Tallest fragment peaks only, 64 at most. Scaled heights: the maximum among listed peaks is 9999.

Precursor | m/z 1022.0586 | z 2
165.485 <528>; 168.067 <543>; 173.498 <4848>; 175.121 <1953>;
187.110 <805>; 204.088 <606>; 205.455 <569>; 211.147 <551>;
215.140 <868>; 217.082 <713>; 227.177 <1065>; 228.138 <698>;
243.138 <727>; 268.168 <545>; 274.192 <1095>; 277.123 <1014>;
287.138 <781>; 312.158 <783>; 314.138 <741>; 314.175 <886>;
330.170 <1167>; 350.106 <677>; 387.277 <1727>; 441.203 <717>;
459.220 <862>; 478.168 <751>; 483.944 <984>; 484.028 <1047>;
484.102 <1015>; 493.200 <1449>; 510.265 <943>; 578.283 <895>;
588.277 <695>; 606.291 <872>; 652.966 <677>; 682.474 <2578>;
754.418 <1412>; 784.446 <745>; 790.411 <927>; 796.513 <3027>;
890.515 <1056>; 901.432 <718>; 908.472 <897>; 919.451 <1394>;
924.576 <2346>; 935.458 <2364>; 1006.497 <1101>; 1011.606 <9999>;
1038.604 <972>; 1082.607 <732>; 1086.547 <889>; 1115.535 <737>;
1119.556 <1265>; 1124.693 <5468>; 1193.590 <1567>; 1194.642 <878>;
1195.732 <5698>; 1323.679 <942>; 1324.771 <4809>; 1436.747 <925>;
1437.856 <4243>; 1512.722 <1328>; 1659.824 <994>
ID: FESEILEAISQNPVVIVR
Confidence: very high
PTMs: none
Monoisotopic mass: 2042.1048 Da
Precursor error: -1.1 ppm
Explained intensity: 58%
Cleavages seen: 13 of 17
Measured neutral mass: 2042.103 Da
Assigned peaks: 175.121 (y1); 274.192 (y2); 387.277 (y3); 682.474 (y6); 796.513 (y7); 924.576 (y8); 1011.606 (y9); 1124.693 (y10); 1195.732 (y11); 1324.771 (y12); 1437.856 (y13); 277.123 (b2); 493.200 (b4); 606.291 (b5); 919.451 (b8); 588.277 (b5-H2O); 901.432 (b8-H2O); 215.140 (int. EI-CO); 227.177 (int. IL); 243.138 (int. EI); 312.158 (int. SEI-H2O); 314.175 (int. LEA); 330.170 (int. SEI)

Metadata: Organism: Sus scrofa. The sample: material: small intestinal submucosa; treatment: decellularized (commercial). Proteins were proteolysed with trypsin. Which instrument? Orbitrap Fusion.